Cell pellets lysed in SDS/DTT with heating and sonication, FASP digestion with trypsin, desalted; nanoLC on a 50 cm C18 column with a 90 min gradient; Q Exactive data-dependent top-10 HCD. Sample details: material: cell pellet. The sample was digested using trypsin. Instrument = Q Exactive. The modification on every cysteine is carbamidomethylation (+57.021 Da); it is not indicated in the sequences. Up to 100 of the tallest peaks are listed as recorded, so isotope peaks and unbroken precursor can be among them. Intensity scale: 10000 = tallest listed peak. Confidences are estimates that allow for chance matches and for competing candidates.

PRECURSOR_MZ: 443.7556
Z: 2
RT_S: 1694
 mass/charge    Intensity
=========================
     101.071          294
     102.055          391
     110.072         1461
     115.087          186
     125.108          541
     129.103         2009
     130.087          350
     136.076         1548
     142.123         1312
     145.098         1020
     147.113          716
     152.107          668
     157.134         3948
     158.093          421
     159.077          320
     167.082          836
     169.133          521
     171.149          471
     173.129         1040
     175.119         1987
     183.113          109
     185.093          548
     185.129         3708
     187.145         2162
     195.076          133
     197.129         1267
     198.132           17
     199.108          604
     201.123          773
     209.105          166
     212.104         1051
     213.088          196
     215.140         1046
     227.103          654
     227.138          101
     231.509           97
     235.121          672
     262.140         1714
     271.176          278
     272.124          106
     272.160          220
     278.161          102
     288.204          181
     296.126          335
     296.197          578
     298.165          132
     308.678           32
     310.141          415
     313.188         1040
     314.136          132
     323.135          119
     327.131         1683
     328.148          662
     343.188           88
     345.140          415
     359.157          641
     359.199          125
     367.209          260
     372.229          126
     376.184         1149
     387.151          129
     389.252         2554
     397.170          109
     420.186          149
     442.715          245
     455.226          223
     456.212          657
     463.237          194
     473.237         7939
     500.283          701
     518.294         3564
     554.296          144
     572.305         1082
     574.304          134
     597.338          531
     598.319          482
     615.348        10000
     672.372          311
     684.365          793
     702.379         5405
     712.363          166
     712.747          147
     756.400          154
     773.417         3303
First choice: LASPETIR
Assignment confidence: secure
Modifications: none | Formula: C38H67N11O13 | Theoretical neutral mass: 885.4920 Da | Mass error: +5.3 ppm | Explained intensity: 57% | Bond coverage: 7 of 7 | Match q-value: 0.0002 | Neutral mass: 885.497 Da
Ions assigned: 615.35 (y5), 702.38 (y6), 157.13 (a2), 185.13 (b2), 518.29 (y4), 773.42 (y7), 389.25 (y3), 187.15 (internal TI-CO), 175.12 (y1), 197.13 (internal TI-H2O), 215.14 (internal TI), 167.08 (internal SP-H2O), 684.37 (y6-H2O), 500.28 (y4-H2O), 328.15 (internal PET), 227.10 (internal PE), 199.11 (internal PE-CO), 185.09 (internal SP), 597.34 (y5-H2O), 598.32 (y5-NH3), 158.09 (y1-NH3), 310.14 (internal PET-H2O), 102.06 (immonium E), 296.13 (internal SPE-H2O), 159.08 (internal AS), 271.18 (y2-NH3), 272.16 (b3), 288.20 (y2), 314.14 (internal SPE), 372.23 (y3-NH3), 198.13 (internal TI-H2O 13C)